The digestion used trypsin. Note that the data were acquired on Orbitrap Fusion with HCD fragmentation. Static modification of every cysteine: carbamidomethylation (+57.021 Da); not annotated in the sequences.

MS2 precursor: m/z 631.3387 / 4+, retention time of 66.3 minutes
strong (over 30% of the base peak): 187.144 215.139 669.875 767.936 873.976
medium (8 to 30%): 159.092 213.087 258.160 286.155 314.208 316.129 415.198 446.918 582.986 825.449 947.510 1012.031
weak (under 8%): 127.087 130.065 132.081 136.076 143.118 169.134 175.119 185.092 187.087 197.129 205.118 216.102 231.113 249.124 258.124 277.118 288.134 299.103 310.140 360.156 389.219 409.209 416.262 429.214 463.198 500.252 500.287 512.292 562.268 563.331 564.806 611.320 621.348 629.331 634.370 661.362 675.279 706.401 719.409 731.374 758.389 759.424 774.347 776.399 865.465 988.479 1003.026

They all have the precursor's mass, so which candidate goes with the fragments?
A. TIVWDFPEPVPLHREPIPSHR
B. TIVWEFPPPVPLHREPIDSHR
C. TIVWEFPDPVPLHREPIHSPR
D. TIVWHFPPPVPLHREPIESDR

C = TIVWEFPDPVPLHREPIHSPR.

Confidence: very strong, 99%
Peak annotations:
y(1) +R 175.119
y(6) 706.401
y(9)^2 +HRE 564.806
y(10)^2 +L 621.348
y(11)^2 +P 669.875
y(11)^3 446.918
y(12)^2 +V 719.409
y(13)^2 +P 767.936
y(13)^3 512.292
y(14)^2 +D 825.449
y(15)^2 +P 873.976
y(15)^3 582.986
y(16)^2 +F 947.510
y(17)^2 +E 1012.031
b(2) +TI 215.139
b(3) +V 314.208
b(4) +W 500.287
b(5) +E 629.331
b(6) +F 776.399
b(8) +PD 988.479
y(11)-17^2 661.362
y(13)-17^2 759.424
y(15)-17^2 865.465
y(17)-18^2 1003.026
b(2)-18 197.129
b(5)-18 611.320
b(6)-18 758.389
a(2) 187.144
int. SP 185.092
int. PD 213.087
int. EF-28 249.124
int. VW-28 258.160
int. EF 277.118
int. VW 286.155
int. WE-28 288.134
int. PDP 310.140
int. WE 316.129
int. FPD 360.156
int. PDPV 409.209
int. VWE 415.198
int. WEF 463.198
int. VWEF 562.268
immonium W 159.092